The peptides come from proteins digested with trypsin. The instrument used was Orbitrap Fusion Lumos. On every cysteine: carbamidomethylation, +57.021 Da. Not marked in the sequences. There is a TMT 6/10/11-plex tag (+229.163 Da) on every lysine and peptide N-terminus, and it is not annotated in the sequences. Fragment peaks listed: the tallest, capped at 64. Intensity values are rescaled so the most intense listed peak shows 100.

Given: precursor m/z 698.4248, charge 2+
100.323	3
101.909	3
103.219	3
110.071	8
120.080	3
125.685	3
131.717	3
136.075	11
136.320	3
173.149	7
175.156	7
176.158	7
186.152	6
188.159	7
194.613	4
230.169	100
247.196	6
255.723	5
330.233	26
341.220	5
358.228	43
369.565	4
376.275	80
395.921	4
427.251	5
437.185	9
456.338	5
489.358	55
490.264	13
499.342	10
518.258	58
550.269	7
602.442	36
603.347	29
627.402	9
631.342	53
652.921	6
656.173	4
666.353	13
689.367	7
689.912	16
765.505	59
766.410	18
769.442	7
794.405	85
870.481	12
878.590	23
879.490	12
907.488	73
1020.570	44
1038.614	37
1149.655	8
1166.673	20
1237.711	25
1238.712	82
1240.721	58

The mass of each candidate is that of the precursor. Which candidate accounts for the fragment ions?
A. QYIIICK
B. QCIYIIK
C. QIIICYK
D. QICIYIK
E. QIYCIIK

Select B (QCIYIIK). b and y ions matched in the spectrum: 4 for A, 12 for B, 4 for C, 8 for D and 8 for E.

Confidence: confident
Ions assigned:
Imm-Y	136.075
cleaved tag	230.169
a1	330.233
b1	358.228
y1	376.275
internal CIY	437.185
y2	489.358
a2	490.264
b2	518.258
internal CIYI	550.269
y3	602.442
a3	603.347
b3	631.342
prec-NH3^2	689.912
y4	765.505
a4	766.410
b4	794.405
y5	878.590
a5	879.490
b5	907.488
b6	1020.570
y6	1038.614